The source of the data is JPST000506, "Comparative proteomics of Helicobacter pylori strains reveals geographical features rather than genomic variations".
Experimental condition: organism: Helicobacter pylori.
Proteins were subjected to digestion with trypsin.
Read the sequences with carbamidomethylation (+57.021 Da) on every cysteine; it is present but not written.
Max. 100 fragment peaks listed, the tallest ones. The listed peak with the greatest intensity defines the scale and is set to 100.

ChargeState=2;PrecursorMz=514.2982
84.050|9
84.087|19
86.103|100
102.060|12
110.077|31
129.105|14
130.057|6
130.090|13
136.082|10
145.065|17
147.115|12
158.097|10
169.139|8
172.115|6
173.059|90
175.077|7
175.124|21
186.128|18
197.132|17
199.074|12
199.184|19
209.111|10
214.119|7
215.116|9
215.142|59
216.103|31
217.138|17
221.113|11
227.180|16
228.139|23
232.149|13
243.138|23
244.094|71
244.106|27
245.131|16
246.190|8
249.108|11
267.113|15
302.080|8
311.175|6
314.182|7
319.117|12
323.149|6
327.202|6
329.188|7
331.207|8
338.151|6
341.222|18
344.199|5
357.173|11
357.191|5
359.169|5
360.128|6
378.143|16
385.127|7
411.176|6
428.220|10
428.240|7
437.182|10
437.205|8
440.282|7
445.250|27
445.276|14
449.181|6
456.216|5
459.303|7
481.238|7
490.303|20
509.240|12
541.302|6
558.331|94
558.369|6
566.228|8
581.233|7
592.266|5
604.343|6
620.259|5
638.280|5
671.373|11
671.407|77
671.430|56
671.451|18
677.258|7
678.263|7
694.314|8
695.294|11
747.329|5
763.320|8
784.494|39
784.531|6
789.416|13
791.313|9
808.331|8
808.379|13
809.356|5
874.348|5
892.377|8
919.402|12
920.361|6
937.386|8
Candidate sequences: {"DGAILINVGR": 0.99}
Modified residues: none
Formula: C44H78N14O14
Calculated monoisotopic mass: 1026.5822 Da
Error: -0.3 ppm
Share of listed intensity explained: 35%
Measured neutral mass: 1026.582 Da
Order not shown by the fragments: D1-G2
Fragment annotation: a(2) (145.065), y(1)-NH3 (158.097), b(2) (173.059), y(1) (175.124), y(2)-NH3 (215.116), a(3) (216.103), y(2) (232.149), b(3) (244.094), y(3)-NH3 (314.182), internal INV (327.202), y(3) (331.207), internal LIN (341.222), b(4) (357.173), y(4)-NH3 (428.220), internal LINV (440.282), y(4) (445.250), y(5)-NH3 (541.302), y(5) (558.331), y(6) (671.430), y(7) (784.494)